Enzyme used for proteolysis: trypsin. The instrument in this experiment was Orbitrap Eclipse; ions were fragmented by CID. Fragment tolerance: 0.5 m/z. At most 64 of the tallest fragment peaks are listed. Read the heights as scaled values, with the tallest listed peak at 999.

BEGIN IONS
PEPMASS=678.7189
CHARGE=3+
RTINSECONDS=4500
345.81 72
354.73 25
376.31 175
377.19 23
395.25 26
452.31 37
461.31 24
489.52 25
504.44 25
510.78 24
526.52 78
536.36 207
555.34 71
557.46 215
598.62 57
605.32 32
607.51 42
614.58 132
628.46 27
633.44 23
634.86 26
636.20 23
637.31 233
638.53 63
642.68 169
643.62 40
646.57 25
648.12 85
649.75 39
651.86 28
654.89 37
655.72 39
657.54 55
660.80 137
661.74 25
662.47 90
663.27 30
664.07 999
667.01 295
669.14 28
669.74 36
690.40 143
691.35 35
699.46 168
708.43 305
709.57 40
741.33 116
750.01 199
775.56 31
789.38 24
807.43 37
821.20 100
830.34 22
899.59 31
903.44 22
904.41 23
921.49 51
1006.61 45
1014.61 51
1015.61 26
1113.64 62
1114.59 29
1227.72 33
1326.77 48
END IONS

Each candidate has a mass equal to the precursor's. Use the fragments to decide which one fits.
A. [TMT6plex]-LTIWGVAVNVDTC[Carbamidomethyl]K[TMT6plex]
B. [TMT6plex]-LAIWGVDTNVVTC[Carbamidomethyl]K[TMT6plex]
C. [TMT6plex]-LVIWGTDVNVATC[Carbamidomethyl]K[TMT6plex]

C fits best.

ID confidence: secure
Fragment ions: 354.73 (y4(2+)), 376.31 (y1), 377.19 (y1+i), 461.31 (y6(2+)), 510.78 (y7(2+)), 536.36 (y2), 555.34 (b3), 557.46 (b8(2+)), 614.58 (b9(2+)), 637.31 (y3), 664.07 (b10(2+)), 690.40 (y4-H2O or b11-H2O(2+)), 699.46 (b11(2+)), 708.43 (y4), 709.57 (y4+i), 750.01 (b12(2+)), 807.43 (y5), 821.20 (b13-H2O(2+)), 899.59 (b6), 921.49 (y6), 1014.61 (b7), 1015.61 (b7+i), 1113.64 (b8), 1114.59 (b8+i), 1227.72 (b9), 1326.77 (b10)